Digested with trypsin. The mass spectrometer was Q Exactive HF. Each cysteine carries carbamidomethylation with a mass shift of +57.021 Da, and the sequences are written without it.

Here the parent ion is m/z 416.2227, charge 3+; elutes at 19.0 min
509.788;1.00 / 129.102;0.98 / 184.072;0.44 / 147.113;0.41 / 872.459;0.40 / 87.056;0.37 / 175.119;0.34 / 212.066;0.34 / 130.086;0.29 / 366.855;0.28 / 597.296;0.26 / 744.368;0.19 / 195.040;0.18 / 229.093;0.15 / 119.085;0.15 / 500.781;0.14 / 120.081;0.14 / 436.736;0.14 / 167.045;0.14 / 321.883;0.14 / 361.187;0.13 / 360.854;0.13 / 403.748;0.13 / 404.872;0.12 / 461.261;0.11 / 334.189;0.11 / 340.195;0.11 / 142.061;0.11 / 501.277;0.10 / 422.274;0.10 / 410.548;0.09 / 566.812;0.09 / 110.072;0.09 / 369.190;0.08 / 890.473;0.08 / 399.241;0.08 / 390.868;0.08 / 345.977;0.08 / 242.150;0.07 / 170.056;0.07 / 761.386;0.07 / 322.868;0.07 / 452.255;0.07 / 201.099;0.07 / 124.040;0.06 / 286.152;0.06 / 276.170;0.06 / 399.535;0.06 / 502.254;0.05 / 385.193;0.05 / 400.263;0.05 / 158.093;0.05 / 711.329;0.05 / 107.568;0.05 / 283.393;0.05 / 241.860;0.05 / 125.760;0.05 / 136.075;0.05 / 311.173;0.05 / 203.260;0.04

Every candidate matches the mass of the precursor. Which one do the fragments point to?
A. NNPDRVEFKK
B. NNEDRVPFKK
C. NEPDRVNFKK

Result: A, NNPDRVEFKK. The b and y ion matches total 7 for A, 5 for B and 4 for C.

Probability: 99%
Assignments: 147.113 -> y1 +K; 422.274 -> y3 +FK; 403.748 -> y6++ +RVE; 461.261 -> y7++ +D; 509.788 -> y8++ +P; 340.195 -> y8+++; 566.812 -> y9++ +N; 229.093 -> b2 +NN; 129.102 -> y1-H2O; 130.086 -> y1-NH3; 452.255 -> y7-H2O++; 500.781 -> y8-H2O++; 501.277 -> y8-NH3++; 212.066 -> b2-NH3; 87.056 -> a1; 201.099 -> a2; 410.548 -> parent-NH3+++; 369.190 -> int PDR; 597.296 -> int PDRVE; 744.368 -> int PDRVEF; 120.081 -> imm(F)